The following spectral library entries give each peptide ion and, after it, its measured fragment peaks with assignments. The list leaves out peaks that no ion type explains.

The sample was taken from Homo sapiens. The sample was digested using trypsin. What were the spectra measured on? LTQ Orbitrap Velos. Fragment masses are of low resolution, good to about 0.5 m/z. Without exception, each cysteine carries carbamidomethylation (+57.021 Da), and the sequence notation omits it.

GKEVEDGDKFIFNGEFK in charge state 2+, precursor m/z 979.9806
526.37 (I=8) b5-NH3
594.27 (I=14) y5
658.28 (I=53) b6
659.35 (I=15) b6 13C
741.35 (I=39) y6
742.37 (I=9) y6 13C
822.93 (I=17) y14++
830.32 (I=32) b8
831.34 (I=22) b8 13C
854.44 (I=22) y7
887.40 (I=25) y15++
907.01 (I=31) b16++
958.41 (I=20) b9
959.40 (I=13) b9 13C
970.83 (I=22) precursor-H2O++
1105.37 (I=9) b10
1218.50 (I=49) b11
1301.62 (I=100) y11
1302.56 (I=57) y11 13C
1365.52 (I=13) b12
1416.53 (I=32) y12
1644.68 (I=12) y14
ID confidence: 99%

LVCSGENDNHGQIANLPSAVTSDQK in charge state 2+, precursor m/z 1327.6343
560.16 (I=12) y5-H2O
578.27 (I=93) y5
760.54 (I=55) b7
875.23 (I=39) b8
932.31 (I=52) y9
933.44 (I=6) y9 13C
1045.44 (I=17) y10
1126.71 (I=52) b10
1183.49 (I=36) b11
1221.92 (I=18) y23++
1230.58 (I=54) y12
1254.77 (I=28) b24++
1467.60 (I=28) a14
1528.70 (I=11) y15
1609.70 (I=13) b15
1694.71 (I=24) a16
1722.54 (I=76) b16
1723.54 (I=84) b16 13C
1977.76 (I=100) b19
ID confidence: 99%

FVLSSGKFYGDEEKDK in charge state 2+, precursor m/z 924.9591
372.14 (I=6) y3-H2O
519.23 (I=10) y4
630.28 (I=26) y5-H2O or y10++
648.35 (I=23) y5
719.32 (I=10) b7
745.36 (I=12) y13++ or y6-H2O
763.46 (I=8) y6
802.02 (I=60) y14++
803.38 (I=8) y7-NH3
820.17 (I=21) y7
851.87 (I=100) b15++ or y15++
866.34 (I=19) b8
867.45 (I=8) b8 13C
915.82 (I=20) precursor-H2O++
1029.37 (I=25) b9
1112.35 (I=18) y9-H2O
1130.47 (I=50) y9
1131.63 (I=11) y9 13C
1201.51 (I=38) b11
1202.54 (I=12) b11 13C
1258.44 (I=9) y10
1315.26 (I=18) y11
1330.32 (I=8) b12
1402.43 (I=14) y12
1403.35 (I=11) y12 13C
1459.49 (I=22) b13
1460.48 (I=14) b13 13C
1489.58 (I=15) y13
1490.66 (I=6) y13 13C
1587.61 (I=8) b14
1588.56 (I=7) b14 13C
ID confidence: 99%

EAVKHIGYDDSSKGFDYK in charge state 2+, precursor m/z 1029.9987
310.10 (I=8) y2
629.21 (I=12) y5
678.39 (I=14) b6
816.30 (I=12) y14++
866.42 (I=82) b16-H2O++
875.51 (I=100) b16++
931.24 (I=19) y8
932.28 (I=10) y8 13C
956.81 (I=24) b17++ or y17-H2O++
965.74 (I=39) y17++
1110.44 (I=19) b10-H2O
1128.35 (I=18) b10
1363.44 (I=8) y12-H2O
1381.49 (I=46) y12
1382.55 (I=11) y12 13C
1430.59 (I=16) b13
1431.61 (I=7) b13 13C
1494.42 (I=7) y13
1631.42 (I=30) y14
1731.71 (I=30) b16-H2O
1749.68 (I=28) b16
1750.72 (I=18) b16 13C
ID confidence: 99%

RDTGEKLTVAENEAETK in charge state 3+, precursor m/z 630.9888
248.23 (I=20) y2
442.22 (I=15) b8-H2O++
448.28 (I=13) y4
451.28 (I=12) b8++
491.83 (I=29) b9-H2O++
500.89 (I=22) b9++
527.37 (I=18) b10-H2O++
559.23 (I=53) b5
560.37 (I=10) b5 13C
600.90 (I=10) b11++
687.21 (I=49) b6
688.35 (I=11) b6 13C
691.28 (I=27) y6
782.32 (I=16) b7-H2O
800.38 (I=18) b7
813.54 (I=29) b15-H2O++
820.30 (I=45) y7
821.29 (I=12) y7 13C
822.52 (I=87) b15++
891.29 (I=100) y8
892.38 (I=24) y8 13C
990.36 (I=33) y9
991.36 (I=13) y9 13C
1091.45 (I=37) y10
1092.43 (I=16) y10 13C
ID confidence: 99%

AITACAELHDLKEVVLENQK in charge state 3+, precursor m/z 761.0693
389.19 (I=6) y3
518.16 (I=7) y4
600.42 (I=29) y10++
631.24 (I=17) y5
657.87 (I=3) y11++
662.45 (I=3) b12++
699.78 (I=49) y18+++
726.66 (I=17) b13++ or y12++
730.37 (I=24) y6
731.45 (I=4) y6 13C
829.25 (I=12) y7
847.51 (I=6) y14++
882.86 (I=12) y15++ or b16++
947.27 (I=12) b17++
958.43 (I=18) y8
959.47 (I=3) y8 13C
962.84 (I=29) y16++
967.49 (I=4) b9
998.42 (I=21) y17++
1049.15 (I=100) y18++
1082.39 (I=19) b10
1083.41 (I=7) b10 13C
1195.34 (I=15) b11
1196.29 (I=6) b11 13C
ID confidence: 99%